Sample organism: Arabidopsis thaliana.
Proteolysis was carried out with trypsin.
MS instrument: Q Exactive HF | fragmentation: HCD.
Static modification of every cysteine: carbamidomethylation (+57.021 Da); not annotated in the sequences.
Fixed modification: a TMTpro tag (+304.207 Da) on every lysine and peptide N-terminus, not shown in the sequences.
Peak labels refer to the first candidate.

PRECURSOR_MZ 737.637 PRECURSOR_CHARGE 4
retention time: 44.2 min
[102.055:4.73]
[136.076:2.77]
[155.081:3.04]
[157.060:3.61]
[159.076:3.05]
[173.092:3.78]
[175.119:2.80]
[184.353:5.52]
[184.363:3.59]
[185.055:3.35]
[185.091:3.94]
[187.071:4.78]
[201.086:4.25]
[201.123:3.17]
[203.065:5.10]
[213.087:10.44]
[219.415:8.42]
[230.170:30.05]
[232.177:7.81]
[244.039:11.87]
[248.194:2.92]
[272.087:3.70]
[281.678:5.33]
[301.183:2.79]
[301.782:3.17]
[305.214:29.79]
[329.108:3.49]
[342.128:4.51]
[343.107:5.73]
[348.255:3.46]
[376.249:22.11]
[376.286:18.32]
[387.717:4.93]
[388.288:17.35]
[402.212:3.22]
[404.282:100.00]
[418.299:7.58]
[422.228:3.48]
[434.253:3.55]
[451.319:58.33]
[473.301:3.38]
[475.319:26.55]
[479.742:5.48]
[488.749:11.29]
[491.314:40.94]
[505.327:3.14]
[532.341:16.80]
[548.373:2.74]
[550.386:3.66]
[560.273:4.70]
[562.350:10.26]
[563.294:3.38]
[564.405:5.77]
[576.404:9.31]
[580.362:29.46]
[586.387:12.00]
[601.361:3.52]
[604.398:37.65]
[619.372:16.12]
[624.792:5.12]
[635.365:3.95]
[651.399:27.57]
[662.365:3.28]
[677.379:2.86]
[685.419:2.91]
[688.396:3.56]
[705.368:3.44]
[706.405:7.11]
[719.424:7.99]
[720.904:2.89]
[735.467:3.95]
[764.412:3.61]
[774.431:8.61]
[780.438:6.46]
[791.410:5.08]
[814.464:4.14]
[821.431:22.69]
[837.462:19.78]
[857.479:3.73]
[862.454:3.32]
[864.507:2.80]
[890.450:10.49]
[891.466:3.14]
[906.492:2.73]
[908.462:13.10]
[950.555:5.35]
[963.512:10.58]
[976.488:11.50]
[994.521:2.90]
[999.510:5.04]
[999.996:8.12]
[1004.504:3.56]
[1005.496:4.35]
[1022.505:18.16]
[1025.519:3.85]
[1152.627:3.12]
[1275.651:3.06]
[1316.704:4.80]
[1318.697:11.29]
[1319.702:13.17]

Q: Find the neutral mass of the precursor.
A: The neutral mass is 2946.519 Da, from (m/z − 1.00728) × 4.

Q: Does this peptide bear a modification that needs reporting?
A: No, nothing to report.

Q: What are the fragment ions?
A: immonium E 102.055; y2-18^2+ 281.678; intact tag 305.214; internal PDE 342.128; a1 348.255; b1 376.249; y1 451.319; b2 475.319; b3 532.341; y2-18 562.350; y2 580.362; b4-18 601.361; b4 619.372; internal KSD 635.365; y3 651.399; internal DEK 677.379; b5-18 688.396; b5 706.405; internal DEKS 764.412; internal PDEK 774.431; y4 780.438; b6 821.431; y5 837.462; y10^2+ 857.479; b7-18 890.450; b7 908.462; y6 950.555; y12^2+ 963.512; internal PDEKSD 976.488; b8-18 1004.504; b8 1022.505

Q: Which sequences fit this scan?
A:
1) AVGSSDSNPDEKSDLGEAEK [near certain, 99%]

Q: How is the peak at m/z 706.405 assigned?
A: At m/z 706.405 the ion is b5, which denotes the first 5 residues (AVGSS), charge 1+.

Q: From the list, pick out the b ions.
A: b1, b2, b3, b4, b5, b6, b7 and b8.

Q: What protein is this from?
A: Xylulose 5-phosphate/phosphate translocator, chloroplastic (XPT, Q9LF61), residues 83 to 102; number of other genes with the same peptide: 1.